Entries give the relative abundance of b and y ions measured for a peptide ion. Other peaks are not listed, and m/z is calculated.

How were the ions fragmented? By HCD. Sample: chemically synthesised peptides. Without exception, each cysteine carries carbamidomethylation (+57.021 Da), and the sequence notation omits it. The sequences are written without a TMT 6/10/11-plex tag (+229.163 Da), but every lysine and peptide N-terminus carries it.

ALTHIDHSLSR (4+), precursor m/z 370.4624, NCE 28
- 175.1190 | 29 y1
- 188.1212 | 2 y3^2
- 231.6372 | 7 y4^2
- 262.1510 | 98 y2
- 300.1666 | 29 y5^2
- 301.2073 | 85 b1
- 322.1702 | 17 y8^3
- 326.7026 | 39 b4^2
- 339.8608 | 24 b7^3
- 357.6801 | 23 y6^2
- 368.8715 | 6 b8^3
- 375.2350 | 78 y3
- 383.2447 | 5 b5^2
- 414.2221 | 29 y7^2
- 414.2914 | 97 b2
- 440.7581 | 90 b6^2
- 462.2671 | 100 y4
- 482.7516 | 26 y8^2
- 509.2876 | 25 b7^2
- 515.3391 | 90 b3
- 533.2755 | 4 y9^2
- 552.8036 | 5 b8^2
- 599.3260 | 19 y5
- 652.3979 | 18 b4
- 714.3529 | 27 y6
- 765.4821 | 9 b5
- 827.4370 | 7 y7
- 880.5090 | 23 b6

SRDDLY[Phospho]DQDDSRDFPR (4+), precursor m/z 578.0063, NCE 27
- 175.1190 | 1 y1
- 294.6688 | 6 b3^2
- 352.1823 | 25 b4^2
- 389.2037 | 100 y6^2
- 408.7243 | 2 b5^2
- 419.2401 | 8 y3
- 446.7172 | 15 y7^2
- 504.2307 | 1 y8^2
- 534.2671 | 1 y4
- 568.2599 | 12 y9^2
- 587.7526 | 16 b7^2
- 588.3303 | 2 b3
- 625.7734 | 2 y10^2
- 630.9283 | 15 b13^3
- 651.7819 | 2 b8^2
- 679.9511 | 2 b14^3
- 709.2953 | 11 b9^2
- 712.3021 | 2 b15^3
- 747.2883 | 2 y11^2
- 766.8088 | 56 b10^2
- 803.8303 | 10 y12^2
- 861.3438 | 1 y13^2

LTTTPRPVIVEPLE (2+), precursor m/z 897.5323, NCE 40
- 148.0604 | 17 y1
- 261.1445 | 83 y2
- 343.2543 | 100 b1
- 358.1973 | 86 y3
- 444.3019 | 38 b2
- 487.2399 | 4 y4
- 498.8056 | 5 b7^2
- 545.3496 | 33 b3
- 548.3398 | 23 b8^2
- 604.8818 | 37 b9^2
- 646.3973 | 79 b4
- 654.4161 | 30 b10^2
- 718.9374 | 78 b11^2
- 743.4501 | 2 b5
- 767.4637 | 27 b12^2
- 824.0058 | 7 b13^2
- 899.5512 | 6 b6
- 1148.6674 | 19 y10
- 1208.7565 | 9 b9
- 1249.7151 | 5 y11
- 1307.8248 | 4 b10
- 1350.7627 | 8 y12
- 1436.8674 | 10 b11
- 1451.8104 | 11 y13

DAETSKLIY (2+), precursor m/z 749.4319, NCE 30
- 345.1971 | 14 b1
- 416.2343 | 5 b2
- 545.2769 | 9 b3
- 545.8109 | 25 b6^2
- 602.3529 | 71 b7^2
- 646.3245 | 3 b4
- 658.8950 | 100 b8^2
- 733.3566 | 3 b5
- 765.5072 | 2 y4
- 852.5392 | 3 y5
- 953.5869 | 4 y6
- 1082.6295 | 3 y7
- 1153.6666 | 5 y8

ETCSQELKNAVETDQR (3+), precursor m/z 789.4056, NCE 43
- 175.1190 | 25 y1
- 303.1775 | 100 y2
- 359.2128 | 18 b1
- 418.2045 | 2 y3
- 460.2605 | 7 b2
- 519.2521 | 6 y4
- 620.2911 | 7 b3
- 648.2947 | 3 y5
- 701.8962 | 1 y10^2
- 707.3232 | 7 b4
- 717.8868 | 5 b8^2
- 747.3632 | 3 y6
- 766.4175 | 1 y11^2
- 774.9083 | 8 b9^2
- 810.4268 | 4 b10^2
- 818.4003 | 4 y7
- 835.3817 | 8 b5
- 924.4823 | 2 b12^2
- 932.4432 | 5 y8
- 964.4243 | 11 b6
- 1032.5197 | 1 b14^2
- 1077.5084 | 4 b7

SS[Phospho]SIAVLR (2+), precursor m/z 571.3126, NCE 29
- 175.1190 | 100 y1
- 288.2030 | 29 y2
- 317.2022 | 15 b1
- 387.2714 | 17 y3
- 458.3085 | 39 y4
- 484.2006 | 28 b2
- 658.4246 | 49 y6
- 684.3167 | 13 b4
- 755.3538 | 18 b5
- 825.4230 | 2 y7
- 854.4222 | 22 b6
- 967.5063 | 14 b7

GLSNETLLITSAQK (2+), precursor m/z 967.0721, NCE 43
- 287.1917 | 100 b1
- 376.2757 | 86 y1
- 400.2757 | 55 b2
- 487.3078 | 55 b3
- 504.3343 | 37 y2
- 575.3714 | 22 y3
- 601.3507 | 53 b4
- 662.4034 | 26 y4
- 730.3933 | 78 b5
- 763.4511 | 32 y5
- 831.4410 | 84 b6
- 876.5352 | 14 y6
- 944.5250 | 66 b7
- 989.6193 | 9 y7
- 1057.6091 | 36 b8
- 1170.6931 | 7 b9

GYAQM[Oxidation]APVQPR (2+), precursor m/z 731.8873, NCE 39
- 175.1190 | 32 y1
- 272.1717 | 100 y2
- 287.1917 | 86 b1
- 400.2303 | 21 y3
- 450.2550 | 72 b2
- 499.2987 | 4 y4
- 521.2921 | 59 b3
- 596.3515 | 49 y5
- 649.3507 | 64 b4
- 667.3886 | 38 y6
- 796.3861 | 10 b5
- 814.4240 | 3 y7
- 867.4232 | 21 b6
- 942.4825 | 3 y8
- 1013.5197 | 3 y9
- 1063.5444 | 4 b8
- 1191.6029 | 3 b9

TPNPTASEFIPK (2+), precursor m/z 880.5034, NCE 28
- 331.2179 | 41 b1
- 376.2757 | 6 y1
- 473.3285 | 100 y2
- 542.3136 | 16 b3
- 586.4125 | 10 y3
- 609.8502 | 8 y9^2
- 715.3981 | 17 y11^2
- 733.4810 | 9 y4
- 740.4140 | 4 b5
- 811.4511 | 6 b6
- 862.5236 | 3 y5
- 898.4832 | 3 b7
- 949.5556 | 7 y6
- 1020.5927 | 3 y7
- 1027.5258 | 7 b8
- 1174.5941 | 9 b9
- 1218.6931 | 7 y9
- 1287.6782 | 15 b10
- 1429.7888 | 8 y11

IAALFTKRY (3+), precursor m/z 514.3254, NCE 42
- 182.0812 | 2 y1
- 338.1823 | 4 y2
- 343.2543 | 24 b1
- 348.2237 | 2 y3^2
- 398.7476 | 2 y4^2
- 414.2914 | 42 b2
- 472.2818 | 3 y5^2
- 485.3285 | 100 b3
- 528.8238 | 3 y6^2
- 564.3423 | 7 y7^2
- 598.4125 | 61 b4
- 599.8609 | 24 y8^2
- 602.3969 | 13 b7^2
- 695.4402 | 2 y3
- 745.4810 | 13 b5
- 796.4879 | 4 y4
- 846.5287 | 4 b6
- 943.5563 | 7 y5
- 1056.6404 | 3 y6
- 1127.6775 | 4 y7
- 1198.7146 | 9 y8

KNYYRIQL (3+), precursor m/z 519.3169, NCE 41
- 132.1019 | 19 y1
- 260.1605 | 11 y2
- 294.2177 | 14 b1^2
- 351.2392 | 57 b2^2
- 432.7708 | 100 b3^2
- 514.3025 | 59 b4^2
- 529.3456 | 6 y4
- 587.4281 | 6 b1
- 592.3530 | 3 b5^2
- 648.8951 | 4 b6^2
- 692.4090 | 15 y5
- 855.4723 | 9 y6
- 864.5344 | 2 b3
- 969.5153 | 15 y7
- 1027.5977 | 4 b4

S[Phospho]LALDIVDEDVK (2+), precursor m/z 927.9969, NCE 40
- 376.2757 | 79 y1
- 397.1686 | 23 b1
- 475.3441 | 100 y2
- 510.2526 | 4 b2
- 581.2897 | 14 b3
- 590.3711 | 20 y3
- 694.3738 | 5 b4
- 719.4137 | 34 y4
- 809.4008 | 12 b5
- 834.4406 | 20 y5
- 922.4848 | 1 b6
- 933.5090 | 16 y6
- 1046.5931 | 13 y7
- 1136.5802 | 2 b8
- 1161.6200 | 11 y8
- 1274.7041 | 5 y9
- 1345.7412 | 5 y10
- 1380.6497 | 1 b10
- 1458.8253 | 3 y11